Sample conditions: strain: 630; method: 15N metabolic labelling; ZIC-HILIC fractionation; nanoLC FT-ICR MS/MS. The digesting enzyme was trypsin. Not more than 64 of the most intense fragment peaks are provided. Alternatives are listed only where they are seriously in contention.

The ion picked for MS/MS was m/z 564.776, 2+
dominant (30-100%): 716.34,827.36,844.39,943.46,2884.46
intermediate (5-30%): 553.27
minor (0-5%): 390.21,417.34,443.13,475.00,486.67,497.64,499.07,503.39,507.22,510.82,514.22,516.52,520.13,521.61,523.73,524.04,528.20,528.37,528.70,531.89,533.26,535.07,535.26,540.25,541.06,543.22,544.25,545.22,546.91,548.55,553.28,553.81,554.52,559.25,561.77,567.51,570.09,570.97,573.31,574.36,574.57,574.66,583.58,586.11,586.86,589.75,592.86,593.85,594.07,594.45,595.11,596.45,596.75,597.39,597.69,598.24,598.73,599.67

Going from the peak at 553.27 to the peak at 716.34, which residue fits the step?
Subtraction gives 163.07, which matches the residue mass of tyrosine (Y) (163.06).

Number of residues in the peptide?
The peptide is 10 residues long.

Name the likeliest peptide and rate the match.
ANVQYYGTGR
Assignment confidence: high
Could also be: none

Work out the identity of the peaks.
716.34 y6, 844.39 y7, 943.46 y8, 827.36 y7-NH3, 553.27 y5, 559.25 b5-NH3, 390.21 y4, 535.26 y5-H2O

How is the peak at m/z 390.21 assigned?
Ion: y4. m/z: 390.21. Corresponds to the last 4 residues (GTGR), charge 1+.

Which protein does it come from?
Small ribosomal subunit protein uS9 (rpsI, Q18CJ5), residues 2 to 11.

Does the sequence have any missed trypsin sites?
None.

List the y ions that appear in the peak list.
y4, y5, y6, y7 and y8.